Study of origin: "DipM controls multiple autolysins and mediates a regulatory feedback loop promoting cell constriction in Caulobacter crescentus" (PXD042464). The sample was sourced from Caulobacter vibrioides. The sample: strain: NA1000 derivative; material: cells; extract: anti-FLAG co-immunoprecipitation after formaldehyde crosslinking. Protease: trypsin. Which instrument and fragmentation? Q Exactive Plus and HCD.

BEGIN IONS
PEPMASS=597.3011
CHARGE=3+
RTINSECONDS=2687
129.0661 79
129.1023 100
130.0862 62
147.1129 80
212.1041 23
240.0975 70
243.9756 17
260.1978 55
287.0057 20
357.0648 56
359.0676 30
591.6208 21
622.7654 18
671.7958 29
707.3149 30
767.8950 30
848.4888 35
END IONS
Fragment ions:
m/z 129.1023: y1-H2O
m/z 130.0862: y1-NH3
m/z 147.1129: y1
m/z 240.0975: b2-NH3
m/z 260.1978: y2
m/z 591.6208: prec-NH3^3
m/z 671.7958: b12-H2O^2
m/z 707.3149: b13-H2O^2
m/z 848.4888: y8
Candidates, best first: {"QQSEANFHGFDVAVLK": "60%", "anything else": "40%"}
Neutral mass: 1788.881 Da